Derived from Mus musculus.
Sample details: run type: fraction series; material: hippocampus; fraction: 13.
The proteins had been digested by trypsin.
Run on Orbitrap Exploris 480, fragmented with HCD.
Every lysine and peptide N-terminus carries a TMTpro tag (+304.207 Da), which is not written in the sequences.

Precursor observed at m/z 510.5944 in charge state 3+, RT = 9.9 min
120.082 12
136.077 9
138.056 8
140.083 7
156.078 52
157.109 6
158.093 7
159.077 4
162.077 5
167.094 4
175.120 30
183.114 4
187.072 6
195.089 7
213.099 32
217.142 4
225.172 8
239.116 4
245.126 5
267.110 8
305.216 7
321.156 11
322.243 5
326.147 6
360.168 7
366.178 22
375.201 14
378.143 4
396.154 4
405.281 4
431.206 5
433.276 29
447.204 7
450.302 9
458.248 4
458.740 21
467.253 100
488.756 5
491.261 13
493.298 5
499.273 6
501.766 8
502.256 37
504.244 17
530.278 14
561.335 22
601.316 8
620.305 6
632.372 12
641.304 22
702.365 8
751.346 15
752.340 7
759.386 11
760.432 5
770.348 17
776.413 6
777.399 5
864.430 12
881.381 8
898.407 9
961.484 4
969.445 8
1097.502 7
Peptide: QQAQEHEAER
Confidence in the match: very high, 99%
Also possible: none found
Chemical formula: C56[13C]7H101N19[15N]2O23
Monoisotopic mass: 1528.7555 Da
Backbone bonds with an ion: 8 of 9
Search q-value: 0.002
Source protein: Rab GTPase-binding effector protein 2 (Rabep2, Q91WG2)
Location: 417-426
Species: Mus musculus
Precursor neutral mass: 1528.761 Da
Assigned peaks: 157.109 [y1-H2O]; 158.093 [y1-NH3]; 175.120 [y1]; 305.216 [tag ion]; 321.156 [y5^2]; 375.201 [y3]; 378.143 [int. EHE-H2O]; 396.154 [int. EHE]; 405.281 [a1]; 433.276 [b1]; 504.244 [y4]; 561.335 [b2]; 632.372 [b3]; 641.304 [y5]; 752.340 [y6-H2O]; 760.432 [b4]; 770.348 [y6]; 881.381 [y7-NH3]; 898.407 [y7]; 969.445 [y8]; 1097.502 [y9]